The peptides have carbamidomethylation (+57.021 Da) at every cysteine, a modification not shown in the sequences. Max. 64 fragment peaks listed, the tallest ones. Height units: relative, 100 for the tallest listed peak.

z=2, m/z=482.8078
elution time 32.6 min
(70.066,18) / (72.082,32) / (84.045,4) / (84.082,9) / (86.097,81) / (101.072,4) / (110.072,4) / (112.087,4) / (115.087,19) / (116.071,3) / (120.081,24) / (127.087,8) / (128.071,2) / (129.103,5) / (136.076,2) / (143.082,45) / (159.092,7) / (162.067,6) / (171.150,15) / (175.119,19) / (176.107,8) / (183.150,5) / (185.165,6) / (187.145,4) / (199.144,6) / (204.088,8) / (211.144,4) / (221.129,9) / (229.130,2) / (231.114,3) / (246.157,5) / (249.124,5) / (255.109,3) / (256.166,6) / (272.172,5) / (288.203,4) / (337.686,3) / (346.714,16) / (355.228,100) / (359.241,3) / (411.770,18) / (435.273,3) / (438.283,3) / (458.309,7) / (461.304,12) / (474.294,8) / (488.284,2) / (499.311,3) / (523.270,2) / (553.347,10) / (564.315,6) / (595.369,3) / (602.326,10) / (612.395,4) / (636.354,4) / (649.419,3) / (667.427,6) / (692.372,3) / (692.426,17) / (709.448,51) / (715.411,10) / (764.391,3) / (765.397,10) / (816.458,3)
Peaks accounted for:
  355.23 y6²⁺
  86.10 Imm-L/I
  709.45 y6
  143.08 b1
  72.08 Imm-V
  115.09 a1
  175.12 y1
  70.07 Imm-P
  411.77 y7²⁺
  692.43 y6-NH3
  346.71 y6-NH3²⁺
  474.29 precursor-NH3²⁺
  256.17 b2
  272.17 y2
  183.15 int. IP-CO
  211.14 int. IP
  112.09 Imm-R-NH3
  612.40 y5
  438.28 int. PLAR
  499.31 y4
  595.37 y5-NH3
Best match: (carb)-VIPLARPR - 90%
Mods: carbamylation on the N-terminus | Molecular formula: C43H77N15O10 | Bond coverage: 6 of 7 | Residues the ladder does not order: A5-R6

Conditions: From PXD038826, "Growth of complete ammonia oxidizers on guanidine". The sample material stems from Candidatus Nitrospira inopinata. Digest: trypsin. MS2 spectra: HCD, acquired on Q Exactive HF.